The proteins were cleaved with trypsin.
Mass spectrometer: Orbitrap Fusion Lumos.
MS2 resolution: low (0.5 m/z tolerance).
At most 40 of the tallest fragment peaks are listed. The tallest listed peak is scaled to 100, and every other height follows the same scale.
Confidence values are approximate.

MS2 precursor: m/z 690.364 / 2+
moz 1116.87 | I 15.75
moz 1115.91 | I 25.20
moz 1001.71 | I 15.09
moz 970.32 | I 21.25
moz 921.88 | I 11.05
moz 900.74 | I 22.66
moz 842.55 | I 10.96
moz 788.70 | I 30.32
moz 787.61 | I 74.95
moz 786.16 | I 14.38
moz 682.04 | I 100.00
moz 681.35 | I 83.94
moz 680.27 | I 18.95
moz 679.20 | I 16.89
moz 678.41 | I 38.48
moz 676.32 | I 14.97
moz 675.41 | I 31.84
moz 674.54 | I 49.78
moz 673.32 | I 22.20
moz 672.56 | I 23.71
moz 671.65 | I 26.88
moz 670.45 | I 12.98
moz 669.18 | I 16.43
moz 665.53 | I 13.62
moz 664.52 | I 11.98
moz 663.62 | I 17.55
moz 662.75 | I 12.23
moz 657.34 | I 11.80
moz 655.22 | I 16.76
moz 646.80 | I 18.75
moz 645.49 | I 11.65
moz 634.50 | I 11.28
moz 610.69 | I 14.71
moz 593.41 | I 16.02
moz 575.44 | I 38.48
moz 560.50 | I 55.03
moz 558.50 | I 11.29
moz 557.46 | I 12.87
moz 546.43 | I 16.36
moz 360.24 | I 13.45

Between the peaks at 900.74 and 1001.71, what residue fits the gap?
Observed 100.97, residue mass 101.05, matched to threonine (T).

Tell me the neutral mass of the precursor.
M = (m/z − 1.00728) × 2 = 1378.713 Da.

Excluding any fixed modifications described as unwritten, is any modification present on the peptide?
No reportable modification.

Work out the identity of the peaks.
546.43 -> y6, 674.54 -> y7 +Q, 787.61 -> y8 +I, 900.74 -> y9 +L, 1001.71 -> y10 +T, 1115.91 -> y11 +N, 593.41 -> b5, 575.44 -> b5-18, 681.35 -> parent-18^2+, 788.70 -> y8 M+1, 1116.87 -> y11 M+1

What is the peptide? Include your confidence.
TYNTLIQAAGEAK (99%)

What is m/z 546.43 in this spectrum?
m/z 546.43 corresponds to y6, i.e. the last 6 residues (AAGEAK), charge 1+.

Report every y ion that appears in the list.
y6, y7, y8, y9, y10 and y11.

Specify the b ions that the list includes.
b5.

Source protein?
PROP1-like PPR domain-containing protein (SELMODRAFT_409004, D8R951), residues 236 to 248 (other genes whose proteins hold it: 1).